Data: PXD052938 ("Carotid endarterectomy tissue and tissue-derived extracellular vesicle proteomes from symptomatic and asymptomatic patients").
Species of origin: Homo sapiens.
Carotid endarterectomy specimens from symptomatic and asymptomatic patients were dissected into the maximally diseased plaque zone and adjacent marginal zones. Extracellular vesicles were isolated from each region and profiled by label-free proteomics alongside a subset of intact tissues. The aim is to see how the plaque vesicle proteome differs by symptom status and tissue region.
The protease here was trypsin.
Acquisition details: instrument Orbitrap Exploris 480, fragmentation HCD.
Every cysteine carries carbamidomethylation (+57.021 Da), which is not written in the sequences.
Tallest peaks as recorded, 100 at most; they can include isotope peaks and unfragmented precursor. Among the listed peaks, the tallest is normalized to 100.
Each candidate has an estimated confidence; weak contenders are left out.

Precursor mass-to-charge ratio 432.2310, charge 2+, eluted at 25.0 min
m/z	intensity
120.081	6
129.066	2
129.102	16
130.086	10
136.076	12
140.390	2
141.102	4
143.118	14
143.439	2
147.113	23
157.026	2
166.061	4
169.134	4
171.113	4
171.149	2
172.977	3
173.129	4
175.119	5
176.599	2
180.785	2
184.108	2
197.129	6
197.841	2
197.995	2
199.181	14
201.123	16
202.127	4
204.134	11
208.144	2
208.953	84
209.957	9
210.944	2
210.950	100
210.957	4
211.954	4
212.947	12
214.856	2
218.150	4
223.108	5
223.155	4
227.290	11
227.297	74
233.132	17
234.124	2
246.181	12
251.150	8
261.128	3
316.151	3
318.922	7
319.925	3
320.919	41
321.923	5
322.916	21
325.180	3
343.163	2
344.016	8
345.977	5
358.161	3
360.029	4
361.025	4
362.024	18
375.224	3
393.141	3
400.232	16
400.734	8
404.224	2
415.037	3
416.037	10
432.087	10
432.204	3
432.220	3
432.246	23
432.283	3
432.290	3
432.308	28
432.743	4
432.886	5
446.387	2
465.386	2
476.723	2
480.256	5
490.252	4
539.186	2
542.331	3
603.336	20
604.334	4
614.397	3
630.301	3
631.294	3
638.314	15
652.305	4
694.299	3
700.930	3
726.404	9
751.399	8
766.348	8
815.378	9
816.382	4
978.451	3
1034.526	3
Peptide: M(ox)ILDEVK 90%
Modified residues: oxidation on M1
Theoretical neutral mass: 862.4470 Da
Precursor error: +0.5 ppm
Matched intensity: 16%
Source protein: Dystrophin (DMD, P11532)
Neutral mass: 862.447 Da
Annotation: 129.102 y1-18, 130.086 y1-17, 147.113 y1, 197.129 b2-64, 233.132 a2, 246.181 y2, 261.128 b2, 375.224 y3, 400.232 p-64(2+), 400.734 p-64(2+) 13C, 490.252 y4, 603.336 y5, 604.334 y5 13C